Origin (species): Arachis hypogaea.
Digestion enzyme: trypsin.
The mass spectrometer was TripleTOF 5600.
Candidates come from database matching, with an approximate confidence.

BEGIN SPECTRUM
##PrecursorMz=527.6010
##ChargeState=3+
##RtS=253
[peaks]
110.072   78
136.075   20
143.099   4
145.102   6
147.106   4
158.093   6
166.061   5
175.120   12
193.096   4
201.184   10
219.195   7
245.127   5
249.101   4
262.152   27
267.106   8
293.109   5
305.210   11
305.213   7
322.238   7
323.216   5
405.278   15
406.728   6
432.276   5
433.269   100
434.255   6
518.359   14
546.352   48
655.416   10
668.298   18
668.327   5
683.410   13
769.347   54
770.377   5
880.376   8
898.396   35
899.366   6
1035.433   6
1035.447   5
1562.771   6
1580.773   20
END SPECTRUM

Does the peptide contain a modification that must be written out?
Yes, record an iTRAQ 8-plex tag on the N-terminus.

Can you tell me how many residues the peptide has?
Peptide length = 11 residues.

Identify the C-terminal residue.
Arginine, symbol R.

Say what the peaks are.
y1 = 175.120, y2 = 262.152, y6 = 668.298, y7 = 769.347, y8 = 898.396, y9 = 1035.447, b1 = 433.269, b2 = 546.352, b3 = 683.410, b4²⁺ = 406.728, y1-NH3 = 158.093, y2-NH3 = 245.127, y8-H2O = 880.376, a1 = 405.278, a2 = 518.359, a3 = 655.416, int. HE = 267.106, imm. H = 110.072, imm. Y = 136.075, tag ion = 305.213

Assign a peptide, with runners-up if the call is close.
(itraq8)-QIHETGGYESR (near certain, 99%)

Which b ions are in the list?
b1, b2, b3 and b4.

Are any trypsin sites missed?
Count: 0.

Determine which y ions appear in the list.
y1, y2, y6, y7, y8 and y9.

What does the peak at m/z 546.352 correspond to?
Peak m/z 546.352 -> b2: the first 2 residues (QI), charge 1+.